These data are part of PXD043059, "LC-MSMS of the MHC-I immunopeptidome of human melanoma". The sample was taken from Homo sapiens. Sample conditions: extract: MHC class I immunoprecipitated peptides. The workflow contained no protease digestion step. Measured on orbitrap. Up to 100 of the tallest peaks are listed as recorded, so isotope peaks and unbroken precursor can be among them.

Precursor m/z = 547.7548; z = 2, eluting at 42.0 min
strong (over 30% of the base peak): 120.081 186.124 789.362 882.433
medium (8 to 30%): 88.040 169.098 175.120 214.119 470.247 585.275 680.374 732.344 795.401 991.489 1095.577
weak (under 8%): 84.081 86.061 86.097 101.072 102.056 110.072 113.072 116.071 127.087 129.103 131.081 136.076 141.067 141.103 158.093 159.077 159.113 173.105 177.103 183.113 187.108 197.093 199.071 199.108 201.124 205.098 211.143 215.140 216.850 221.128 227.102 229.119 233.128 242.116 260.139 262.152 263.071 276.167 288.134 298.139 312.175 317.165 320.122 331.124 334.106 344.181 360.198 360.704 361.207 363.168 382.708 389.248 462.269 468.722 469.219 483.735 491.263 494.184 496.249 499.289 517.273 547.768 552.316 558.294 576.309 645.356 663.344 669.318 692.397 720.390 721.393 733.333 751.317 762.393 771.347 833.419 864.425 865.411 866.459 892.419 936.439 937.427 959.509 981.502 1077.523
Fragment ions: y1 at 175.12 | y2 at 276.17 | y4 at 470.25 | y5 at 585.28 | y6 at 732.34 | y7 at 789.36 | y8 at 936.44 | y8++ at 468.72 | b2 at 159.08 | b4 at 363.17 | y1-NH3 at 158.09 | y7-H2O at 771.35 | b2-H2O at 141.07 | b3-H2O at 288.13 | a2 at 131.08 | imm D at 88.04 | imm H at 110.07 | imm F at 120.08
Plausible peptides:
  GTFGFDGHTR (0.99)
Share of listed intensity explained: 27%; Bonds covered: 7 of 9; Order taken from the database: G1-T2, G7-H8
Probable second peptide in the scan: NVSDQYLTR, 2+, precursor 548.28. Ions: b2 at 214.12 | y3 at 389.25 | y4 at 552.32 | y5 at 680.37 | y6 at 795.40 | y7 at 882.43 | y8 at 981.50